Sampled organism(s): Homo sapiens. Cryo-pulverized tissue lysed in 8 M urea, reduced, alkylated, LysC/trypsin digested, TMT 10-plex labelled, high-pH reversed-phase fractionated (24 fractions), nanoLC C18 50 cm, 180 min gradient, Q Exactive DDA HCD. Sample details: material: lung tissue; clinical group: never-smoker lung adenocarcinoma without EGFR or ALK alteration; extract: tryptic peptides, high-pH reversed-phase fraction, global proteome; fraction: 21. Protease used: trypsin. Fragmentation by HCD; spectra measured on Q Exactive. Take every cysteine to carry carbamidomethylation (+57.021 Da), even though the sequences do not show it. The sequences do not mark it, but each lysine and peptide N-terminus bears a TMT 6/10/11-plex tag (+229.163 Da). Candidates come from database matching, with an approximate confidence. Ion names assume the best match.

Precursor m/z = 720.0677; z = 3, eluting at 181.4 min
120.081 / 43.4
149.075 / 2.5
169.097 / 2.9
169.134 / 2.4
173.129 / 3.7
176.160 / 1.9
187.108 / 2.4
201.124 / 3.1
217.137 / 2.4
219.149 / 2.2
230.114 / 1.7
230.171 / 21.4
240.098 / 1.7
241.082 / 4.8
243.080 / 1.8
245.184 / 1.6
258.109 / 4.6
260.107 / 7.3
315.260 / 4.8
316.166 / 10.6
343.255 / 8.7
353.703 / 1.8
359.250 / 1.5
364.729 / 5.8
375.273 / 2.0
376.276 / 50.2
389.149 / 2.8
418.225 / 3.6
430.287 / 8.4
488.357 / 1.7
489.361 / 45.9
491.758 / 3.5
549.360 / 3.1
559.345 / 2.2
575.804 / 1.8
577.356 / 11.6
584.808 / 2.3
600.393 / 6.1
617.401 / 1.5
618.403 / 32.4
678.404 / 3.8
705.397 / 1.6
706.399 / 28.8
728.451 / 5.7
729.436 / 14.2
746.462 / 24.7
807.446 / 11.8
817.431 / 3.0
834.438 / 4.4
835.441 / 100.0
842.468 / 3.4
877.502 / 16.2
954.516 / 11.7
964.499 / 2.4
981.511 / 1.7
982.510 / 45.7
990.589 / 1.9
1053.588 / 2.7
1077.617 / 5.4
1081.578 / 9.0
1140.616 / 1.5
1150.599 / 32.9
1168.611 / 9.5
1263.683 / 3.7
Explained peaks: 376.276 (y1 +K); 489.361 (y2 +L); 245.184 (y2²⁺); 618.403 (y3 +E); 746.462 (y4 +Q); 877.502 (y5 +M); 990.589 (y6 +L); 1077.617 (y7 +S); 343.255 (b1 +I); 430.287 (b2 +S); 577.356 (b3 +F); 706.399 (b4 +E); 835.441 (b5 +E); 982.510 (b6 +F); 1081.578 (b7 +V); 1168.611 (b8 +S); 359.250 (y1-NH3); 600.393 (y3-H2O); 728.451 (y4-H2O); 729.436 (y4-NH3); 364.729 (y4-H2O²⁺); 559.345 (b3-H2O); 817.431 (b5-H2O); 964.499 (b6-H2O); 1150.599 (b8-H2O); 1263.683 (b9-H2O); 315.260 (a1); 549.360 (a3); 678.404 (a4); 807.446 (a5); 954.516 (a6); 1053.588 (a7); 1140.616 (a8); 169.097 (int. VS-H2O); 173.129 (int. SL-CO); 187.108 (int. VS); 201.124 (int. SL); 230.114 (int. QE-CO); 240.098 (int. QE-H2O); 258.109 (int. QE); 260.107 (int. MQ); 389.149 (int. MQE); 120.081 (immonium F); 230.171 (cleaved tag)
Ranking: {"ISFEEFVSLMQELK": "very high, 99%"}
Mods: only the fixed ones; Calculated monoisotopic mass: 2157.1797 Da; Error: +0.7 ppm; Explained intensity: 91%; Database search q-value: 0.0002; Organism: Homo sapiens; Order taken from the database: none